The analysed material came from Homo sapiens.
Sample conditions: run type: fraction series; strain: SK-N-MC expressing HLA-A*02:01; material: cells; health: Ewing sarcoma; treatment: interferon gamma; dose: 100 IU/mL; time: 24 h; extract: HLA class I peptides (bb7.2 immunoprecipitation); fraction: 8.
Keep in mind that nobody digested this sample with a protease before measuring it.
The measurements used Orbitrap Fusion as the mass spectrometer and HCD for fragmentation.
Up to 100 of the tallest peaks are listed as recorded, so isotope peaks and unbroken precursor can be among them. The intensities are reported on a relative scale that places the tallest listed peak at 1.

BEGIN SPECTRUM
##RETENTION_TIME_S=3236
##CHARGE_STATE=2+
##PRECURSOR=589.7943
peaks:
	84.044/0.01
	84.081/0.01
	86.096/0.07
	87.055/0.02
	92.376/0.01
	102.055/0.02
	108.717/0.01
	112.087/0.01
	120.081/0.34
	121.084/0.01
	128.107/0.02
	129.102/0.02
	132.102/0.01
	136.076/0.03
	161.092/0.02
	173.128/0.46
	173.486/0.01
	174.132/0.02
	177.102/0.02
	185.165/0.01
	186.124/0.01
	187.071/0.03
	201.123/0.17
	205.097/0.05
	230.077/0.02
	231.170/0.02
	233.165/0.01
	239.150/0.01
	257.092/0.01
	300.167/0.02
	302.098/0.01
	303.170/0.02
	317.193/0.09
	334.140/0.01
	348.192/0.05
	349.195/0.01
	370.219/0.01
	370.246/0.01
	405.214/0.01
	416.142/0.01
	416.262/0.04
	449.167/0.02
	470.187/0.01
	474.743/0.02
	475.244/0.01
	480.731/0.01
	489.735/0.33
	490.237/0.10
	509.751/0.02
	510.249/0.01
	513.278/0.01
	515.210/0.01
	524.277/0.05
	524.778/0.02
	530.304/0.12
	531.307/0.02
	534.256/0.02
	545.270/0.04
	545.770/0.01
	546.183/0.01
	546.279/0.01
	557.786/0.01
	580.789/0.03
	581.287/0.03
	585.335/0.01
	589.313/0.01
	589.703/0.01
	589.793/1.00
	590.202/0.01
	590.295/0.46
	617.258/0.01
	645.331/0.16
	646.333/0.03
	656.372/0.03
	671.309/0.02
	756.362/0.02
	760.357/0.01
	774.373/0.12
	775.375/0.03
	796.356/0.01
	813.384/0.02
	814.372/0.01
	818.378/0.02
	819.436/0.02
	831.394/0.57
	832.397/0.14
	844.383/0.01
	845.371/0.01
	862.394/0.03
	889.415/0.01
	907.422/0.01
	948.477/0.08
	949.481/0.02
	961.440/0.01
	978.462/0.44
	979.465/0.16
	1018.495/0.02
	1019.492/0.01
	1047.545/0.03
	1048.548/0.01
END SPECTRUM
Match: SLFGEDNVRAA
Confidence in the match: confident
PTMs: none
Formula: C50H79N15O18
Calculated monoisotopic mass: 1177.5728 Da
Mass error: +1.1 ppm
Share of listed intensity explained: 89%
Cleavages seen: 9 of 10
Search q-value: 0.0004
Precursor neutral mass: 1177.574 Da
Residues the ladder does not order: S1-L2
Annotated peaks: 84.044 = imm E-H2O, 86.096 = imm L/I, 87.055 = imm N, 102.055 = imm E, 112.087 = imm R-NH3, 120.081 = imm F, 121.084 = imm F isotope, 161.092 = y2, 173.128 = a2, 174.132 = a2 isotope, 177.102 = int. FG-CO, 187.071 = int. GE, 201.123 = b2, 205.097 = int. FG, 230.077 = int. DN, 300.167 = y3-NH3, 302.098 = int. GED, 317.193 = y3, 334.140 = int. FGE, 348.192 = b3, 349.195 = b3 isotope, 370.219 = int. NVR, 405.214 = b4, 416.142 = int. GEDN, 416.262 = y4, 449.167 = int. FGED, 480.731 = y9-H2O^2+, 489.735 = y9^2+, 490.237 = y9^2+ isotope, 509.751 = b9^2+, 510.249 = b9^2+ isotope, 513.278 = y5-NH3, 530.304 = y5, 531.307 = y5 isotope, 534.256 = b5, 545.270 = b10^2+, 545.770 = b10^2+ isotope, 580.789 = prec-H2O^2+, 581.287 = prec-H2O^2+ isotope, 589.793 = prec^2+, 590.295 = prec^2+ isotope, 645.331 = y6, 646.333 = y6 isotope, 756.362 = y7-H2O, 774.373 = y7, 775.375 = y7 isotope, 813.384 = y8-H2O, 814.372 = y8-NH3, 831.394 = y8, 832.397 = y8 isotope, 844.383 = b8-H2O, 845.371 = b8-NH3, 862.394 = b8, 961.440 = y9-NH3, 978.462 = y9, 979.465 = y9 isotope, 1018.495 = b9, 1019.492 = b9 isotope